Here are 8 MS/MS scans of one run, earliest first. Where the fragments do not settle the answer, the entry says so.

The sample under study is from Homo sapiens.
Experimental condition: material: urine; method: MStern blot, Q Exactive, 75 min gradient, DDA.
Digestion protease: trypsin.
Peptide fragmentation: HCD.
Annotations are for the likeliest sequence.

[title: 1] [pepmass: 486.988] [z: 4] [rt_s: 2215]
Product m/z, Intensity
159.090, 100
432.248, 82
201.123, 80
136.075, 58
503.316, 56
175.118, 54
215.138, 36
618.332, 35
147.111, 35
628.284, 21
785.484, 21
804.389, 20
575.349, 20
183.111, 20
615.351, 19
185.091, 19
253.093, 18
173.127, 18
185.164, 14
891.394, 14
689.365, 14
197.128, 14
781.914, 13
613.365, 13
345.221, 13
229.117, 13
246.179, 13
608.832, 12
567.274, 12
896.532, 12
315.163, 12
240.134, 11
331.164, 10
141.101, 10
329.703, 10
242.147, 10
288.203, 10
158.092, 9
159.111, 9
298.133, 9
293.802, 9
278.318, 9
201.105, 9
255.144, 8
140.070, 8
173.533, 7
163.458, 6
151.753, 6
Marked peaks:
175.118  y(1)
288.203  y(2)
345.221  y(3)
432.248  y(4)
618.332  y(5)
689.365  y(6)
804.389  y(7)
229.117  b(2)
628.284  b(10)^2+
158.092  y(1)-17
201.123  a(2)
242.147  int(LQ)
253.093  int(HD)
159.090  immonium W
Putative IDs: {"DLQHHC[Carbamidomethyl]VIHDAWSGLR picked at isotope +1": "90%"}
Protein match: Interleukin-6 receptor subunit alpha (IL6R, P08887)
Residues whose order the peaks leave open: D1-L2, Q3-H9

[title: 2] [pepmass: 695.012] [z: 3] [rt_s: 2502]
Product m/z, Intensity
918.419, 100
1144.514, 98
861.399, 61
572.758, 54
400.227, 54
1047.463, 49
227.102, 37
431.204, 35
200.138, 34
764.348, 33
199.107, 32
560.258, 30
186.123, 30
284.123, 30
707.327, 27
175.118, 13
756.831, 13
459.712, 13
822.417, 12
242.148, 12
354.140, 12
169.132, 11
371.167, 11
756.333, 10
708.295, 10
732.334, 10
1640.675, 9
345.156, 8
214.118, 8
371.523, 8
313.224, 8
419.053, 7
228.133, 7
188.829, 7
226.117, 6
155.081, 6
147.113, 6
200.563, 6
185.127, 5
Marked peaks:
175.118  y(1)
400.227  y(3)
560.258  y(4)
707.327  y(5)
764.348  y(6)
861.399  y(7)
431.204  y(7)^2+
918.419  y(8)
459.712  y(8)^2+
1047.463  y(9)
1144.514  y(10)
572.758  y(10)^2+
185.127  b(2)
242.148  b(3)
155.081  int(GP)
199.107  int(PE-28)
200.138  int(VQ-28)
226.117  int(PQ)
227.102  int(PE)
228.133  int(VQ)
284.123  int(PEG)
371.167  int(QGGQ)
Putative IDs: {"ALGVQGGQAGVPEGPGFC[Carbamidomethyl]PQR picked at isotope +1": "90%"}
Protein match: Collagen alpha-3(V) chain (COL5A3, P25940)
Residues whose order the peaks leave open: A1-L2, V4-V11, P19-Q20

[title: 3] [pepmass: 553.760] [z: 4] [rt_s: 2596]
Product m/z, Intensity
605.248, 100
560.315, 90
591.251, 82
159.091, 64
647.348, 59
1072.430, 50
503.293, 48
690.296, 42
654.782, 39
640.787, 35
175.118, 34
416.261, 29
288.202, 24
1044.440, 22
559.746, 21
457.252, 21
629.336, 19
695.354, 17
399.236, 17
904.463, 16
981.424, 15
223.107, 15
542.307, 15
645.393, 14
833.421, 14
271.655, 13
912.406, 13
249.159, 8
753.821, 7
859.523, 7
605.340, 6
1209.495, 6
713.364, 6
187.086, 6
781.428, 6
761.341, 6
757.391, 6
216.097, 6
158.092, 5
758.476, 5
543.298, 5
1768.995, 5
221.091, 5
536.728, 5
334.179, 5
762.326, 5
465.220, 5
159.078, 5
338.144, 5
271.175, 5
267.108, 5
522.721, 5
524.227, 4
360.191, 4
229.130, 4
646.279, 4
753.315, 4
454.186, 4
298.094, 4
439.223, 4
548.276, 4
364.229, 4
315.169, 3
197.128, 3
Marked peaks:
175.118  y(1)
288.202  y(2)
416.261  y(3)
503.293  y(4)
560.315  y(5)
647.348  y(6)
833.421  y(7)
904.463  y(8)
548.276  b(4)
695.354  b(5)
912.406  b(7)
1072.430  b(8)
536.728  b(8)^2+
1209.495  b(9)
605.248  b(9)^2+
654.782  b(10)^2+
690.296  b(11)^2+
158.092  y(1)-17
271.175  y(2)-17
399.236  y(3)-17
542.307  y(5)-18
271.655  y(5)-18^2+
629.336  y(6)-18
315.169  y(6)-18^2+
646.279  b(10)-17^2+
249.159  a(2)
1044.440  a(8)
216.097  int(SQ)
298.094  int(C[Carbamidomethyl]H)
454.186  int(GC[Carbamidomethyl]HV)
159.091  immonium W
Putative IDs: {"YLRDFC[Carbamidomethyl]GC[Carbamidomethyl]HVAWSGSQLR": "99%"}
Protein match: Alpha-N-acetylglucosaminidase (NAGLU, P54802)
Residues whose order the peaks leave open: Y1-D4, C6-G7

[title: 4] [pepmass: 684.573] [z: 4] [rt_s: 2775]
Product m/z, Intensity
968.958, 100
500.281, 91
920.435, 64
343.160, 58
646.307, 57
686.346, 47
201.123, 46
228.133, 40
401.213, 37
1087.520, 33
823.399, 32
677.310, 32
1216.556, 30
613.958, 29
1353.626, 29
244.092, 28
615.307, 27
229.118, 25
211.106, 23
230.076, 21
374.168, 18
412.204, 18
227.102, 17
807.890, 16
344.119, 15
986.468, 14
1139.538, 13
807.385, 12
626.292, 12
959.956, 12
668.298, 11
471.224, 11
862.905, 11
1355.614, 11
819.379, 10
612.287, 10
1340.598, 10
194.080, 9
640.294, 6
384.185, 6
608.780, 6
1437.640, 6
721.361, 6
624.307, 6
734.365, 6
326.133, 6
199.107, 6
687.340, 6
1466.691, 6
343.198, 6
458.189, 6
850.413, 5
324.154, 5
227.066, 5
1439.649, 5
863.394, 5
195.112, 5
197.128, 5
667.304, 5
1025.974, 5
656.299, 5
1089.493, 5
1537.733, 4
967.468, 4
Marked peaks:
401.213  y(3)
500.281  y(4)
615.307  y(5)
686.346  y(6)
823.399  y(7)
412.204  y(7)^2+
986.468  y(8)
1087.520  y(9)
1216.556  y(10)
608.780  y(10)^2+
677.310  y(11)^2+
1466.691  y(12)
807.385  y(13)^2+
920.435  y(15)^2+
613.958  y(15)^3+
968.958  y(16)^2+
646.307  y(16)^3+
1025.974  y(17)^2+
228.133  b(2)
343.160  b(3)
384.185  y(3)-17
862.905  y(14)-18^2+
863.394  y(14)-17^2+
959.956  y(16)-18^2+
211.106  b(2)-17
326.133  b(3)-17
667.304  b(6)-18
195.112  int(PP)
197.128  int(VP)
199.107  int(PE-28)
201.123  int(DI-28)
227.102  int(PE)
229.118  int(DI)
230.076  int(ND)
244.092  int(QD)
324.154  int(PPE)
344.119  int(NDN)
374.168  int(PEF)
458.189  int(DIND)
471.224  int(PPEF)
624.307  int(PEFLH)
721.361  int(PPEFLH)
807.890  y(13)^2+ isotope
Putative IDs: {"VQDINDNPPEFLHETYHAN[Deamidated]VPER": "99%"}
Protein match: Cadherin-11 (CDH11, P55287)
Residues whose order the peaks leave open: V1-Q2, I4-D6, P9-E10, P21-R23

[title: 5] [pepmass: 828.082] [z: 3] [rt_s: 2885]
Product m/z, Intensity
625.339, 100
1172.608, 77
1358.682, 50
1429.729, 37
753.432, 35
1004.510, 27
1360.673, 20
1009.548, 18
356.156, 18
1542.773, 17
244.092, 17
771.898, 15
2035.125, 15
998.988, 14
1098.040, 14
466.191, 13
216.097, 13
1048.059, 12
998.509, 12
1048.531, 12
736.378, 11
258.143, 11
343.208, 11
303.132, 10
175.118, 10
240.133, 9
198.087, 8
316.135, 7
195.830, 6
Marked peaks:
175.118  y(1)
343.208  y(3)
625.339  y(6)
753.432  y(7)
1009.548  y(9)
1172.608  y(10)
1358.682  y(11)
1429.729  y(12)
771.898  y(13)^2+
198.087  int(SQ-18)
216.097  int(SQ)
Putative IDs: {"[Carbamyl]-ASQSVSSSYLAWYQQKPGQAPR": "90%"}
Protein match: Immunoglobulin kappa variable 3-20 (IGKV3-20, P01619)
Residues whose order the peaks leave open: A1-Y9, P17-Q19, A20-P21

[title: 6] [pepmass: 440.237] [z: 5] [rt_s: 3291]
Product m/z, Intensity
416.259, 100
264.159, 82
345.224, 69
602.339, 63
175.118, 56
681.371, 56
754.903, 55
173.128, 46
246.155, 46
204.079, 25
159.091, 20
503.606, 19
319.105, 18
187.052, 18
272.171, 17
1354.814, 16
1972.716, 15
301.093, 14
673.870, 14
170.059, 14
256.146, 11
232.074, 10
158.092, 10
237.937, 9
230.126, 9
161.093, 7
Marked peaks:
175.118  y(1)
246.155  y(2)
345.224  y(3)
416.259  y(4)
602.339  y(5)
681.371  y(12)^2+
754.903  y(13)^2+
503.606  y(13)^3+
232.074  b(2)
319.105  b(3)
158.092  y(1)-17
301.093  b(3)-18
204.079  a(2)
159.091  immonium W
Putative IDs: {"C[Carbamidomethyl]ASLQKFGERAFKAWAVAR picked at isotope +1": "90%"}
Protein match: Albumin (ALB, P02768)
Residues whose order the peaks leave open: C1-A2, L4-K6, G8-A14

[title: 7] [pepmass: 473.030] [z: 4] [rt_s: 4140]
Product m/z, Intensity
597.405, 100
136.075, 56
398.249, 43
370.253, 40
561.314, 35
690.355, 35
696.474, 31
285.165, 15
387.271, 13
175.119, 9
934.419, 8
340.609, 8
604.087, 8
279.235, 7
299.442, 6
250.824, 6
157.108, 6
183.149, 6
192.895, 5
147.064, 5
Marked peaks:
175.119  y(1)
387.271  y(3)
597.405  y(5)
696.474  y(6)
285.165  b(2)
398.249  b(3)
561.314  b(4)
690.355  b(5)
157.108  y(1)-18
370.253  a(3)
136.075  immonium Y
Putative IDs: {"RQLYEFDIKVPLLVR": "99%"}
Protein match: N-acetylglucosamine-6-sulfatase (GNS, P15586)
Residues whose order the peaks leave open: R1-Q2, F6-K9, P11-L12, L13-V14

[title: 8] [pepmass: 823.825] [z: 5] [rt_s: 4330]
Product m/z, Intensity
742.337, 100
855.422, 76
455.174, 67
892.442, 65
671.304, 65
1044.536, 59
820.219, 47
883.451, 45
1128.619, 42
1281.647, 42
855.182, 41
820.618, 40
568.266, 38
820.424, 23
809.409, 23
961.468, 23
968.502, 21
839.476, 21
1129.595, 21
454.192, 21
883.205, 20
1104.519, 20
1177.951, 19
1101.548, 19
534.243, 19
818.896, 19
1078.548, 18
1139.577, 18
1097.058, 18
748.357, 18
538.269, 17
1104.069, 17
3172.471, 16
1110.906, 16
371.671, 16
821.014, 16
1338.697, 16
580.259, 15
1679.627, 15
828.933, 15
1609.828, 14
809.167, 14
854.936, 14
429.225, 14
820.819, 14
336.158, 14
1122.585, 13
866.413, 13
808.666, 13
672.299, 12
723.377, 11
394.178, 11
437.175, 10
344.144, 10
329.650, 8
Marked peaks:
534.243  y(4)
671.304  y(5)
336.158  y(5)^2+
742.337  y(6)
371.671  y(6)^2+
855.422  y(7)
968.502  y(8)
892.442  y(15)^2+
1139.577  y(30)^3+
839.476  b(16)^2+
454.192  b(4)-18
455.174  b(4)-17
820.219  precursor-17^5+
344.144  int(IDD)
820.424  precursor-17^5+ isotope
820.618  precursor-17^5+ 2nd isotope
820.819  precursor-17^5+ 3rd isotope
Putative IDs: {"QIDDILSVASVRPAVLQVEC[Carbamidomethyl]HPYLAQNELIAHC[Carbamidomethyl]QAR picked at isotope +1": "60%", "other": "40%"}